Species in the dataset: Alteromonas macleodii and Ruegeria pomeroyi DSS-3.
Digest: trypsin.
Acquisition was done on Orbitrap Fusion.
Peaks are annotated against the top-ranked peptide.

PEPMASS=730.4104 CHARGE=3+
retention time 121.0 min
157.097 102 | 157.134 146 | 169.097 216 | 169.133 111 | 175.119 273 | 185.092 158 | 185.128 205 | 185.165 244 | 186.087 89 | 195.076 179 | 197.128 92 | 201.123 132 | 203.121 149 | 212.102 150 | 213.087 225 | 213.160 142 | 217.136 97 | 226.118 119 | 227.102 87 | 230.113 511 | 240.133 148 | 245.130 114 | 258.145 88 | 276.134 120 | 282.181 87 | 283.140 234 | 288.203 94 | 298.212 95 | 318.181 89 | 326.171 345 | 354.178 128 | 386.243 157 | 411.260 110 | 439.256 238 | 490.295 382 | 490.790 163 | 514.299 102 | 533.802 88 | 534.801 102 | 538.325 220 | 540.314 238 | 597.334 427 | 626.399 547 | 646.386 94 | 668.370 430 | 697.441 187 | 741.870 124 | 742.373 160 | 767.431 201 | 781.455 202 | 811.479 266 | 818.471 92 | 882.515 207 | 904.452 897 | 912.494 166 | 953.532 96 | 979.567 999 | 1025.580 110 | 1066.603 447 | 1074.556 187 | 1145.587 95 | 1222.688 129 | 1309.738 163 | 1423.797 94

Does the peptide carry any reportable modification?
Nope.

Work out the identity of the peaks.
175.12: y1 +R
288.20: y2 +I
626.40: y5 +PQL
697.44: y6 +A
811.48: y7 +N
882.52: y8 +A
979.57: y9 +P
490.30: y9(2+)
1066.60: y10 +S
533.80: y10(2+)
1222.69: y12 +GV
1309.74: y13 +S
230.11: b2 +TQ
668.37: b6
767.43: b7 +V
212.10: b2-H2O
213.09: b2-NH3
157.10: internal-GV
169.10: internal-PA
185.09: internal-SP
185.17: internal-LV-CO
186.09: internal-AN
201.12: internal-LS
213.16: internal-LV
226.12: internal-QP
240.13: internal-LSG-H2O
258.15: internal-LSG
283.14: internal-PAN
326.17: internal-PDL
354.18: internal-PANA
439.26: internal-PDLL
538.33: internal-PDLLV

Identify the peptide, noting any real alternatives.
1) TQPDLLVLSGVSPANAPQLIR (confidence 0.99)

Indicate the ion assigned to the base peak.
m/z 979.567 is due to y9, that is, the last 9 residues (PANAPQLIR), charge 1+.

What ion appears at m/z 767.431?
The m/z 767.431 peak is b7, meaning the first 7 residues (TQPDLLV), charge 1+.

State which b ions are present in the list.
b2, b6 and b7.